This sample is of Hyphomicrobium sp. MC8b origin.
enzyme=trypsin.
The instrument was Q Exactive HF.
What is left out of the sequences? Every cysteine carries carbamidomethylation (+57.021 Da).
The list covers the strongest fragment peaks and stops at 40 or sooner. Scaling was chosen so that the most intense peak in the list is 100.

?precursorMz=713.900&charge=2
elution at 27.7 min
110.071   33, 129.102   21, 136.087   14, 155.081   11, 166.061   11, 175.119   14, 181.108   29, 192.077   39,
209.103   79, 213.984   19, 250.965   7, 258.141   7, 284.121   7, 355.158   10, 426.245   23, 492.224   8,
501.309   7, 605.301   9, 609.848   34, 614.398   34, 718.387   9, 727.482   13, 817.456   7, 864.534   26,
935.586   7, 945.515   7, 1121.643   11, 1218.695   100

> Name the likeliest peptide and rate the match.
AHPGEAHLLVGAVR 0.99

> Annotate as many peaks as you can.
{"110.07": "H immonium", "155.08": "int(PG)", "175.12": "y1", "181.11": "a2", "209.10": "b2", "284.12": "int(PGE)", "355.16": "int(PGEA)", "492.22": "b5", "605.30": "int(PGEAHL)", "609.85": "y12^2+", "614.40": "y6", "727.48": "y7", "864.53": "y8", "935.59": "y9", "1121.64": "y11", "1218.70": "y12"}